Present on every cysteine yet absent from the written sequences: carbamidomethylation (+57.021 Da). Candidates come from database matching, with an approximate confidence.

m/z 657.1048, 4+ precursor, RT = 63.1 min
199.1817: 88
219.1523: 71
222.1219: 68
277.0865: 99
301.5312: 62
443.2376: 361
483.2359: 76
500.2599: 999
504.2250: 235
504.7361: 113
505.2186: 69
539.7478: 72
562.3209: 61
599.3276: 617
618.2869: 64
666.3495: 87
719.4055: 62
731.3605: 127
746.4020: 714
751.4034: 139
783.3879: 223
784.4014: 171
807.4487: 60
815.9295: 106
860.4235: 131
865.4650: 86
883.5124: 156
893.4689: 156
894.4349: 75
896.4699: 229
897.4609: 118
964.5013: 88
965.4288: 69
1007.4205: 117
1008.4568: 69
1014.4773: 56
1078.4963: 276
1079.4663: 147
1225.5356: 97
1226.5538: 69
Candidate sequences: unknown

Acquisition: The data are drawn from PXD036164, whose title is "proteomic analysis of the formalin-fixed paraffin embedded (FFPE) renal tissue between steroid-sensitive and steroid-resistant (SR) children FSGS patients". The sample is from Homo sapiens. Sample details: material: kidney biopsy, formalin-fixed paraffin-embedded; clinical group: focal segmental glomerulosclerosis (children). Protease for the digest: trypsin. Data were collected with HCD fragmentation on Q Exactive HF.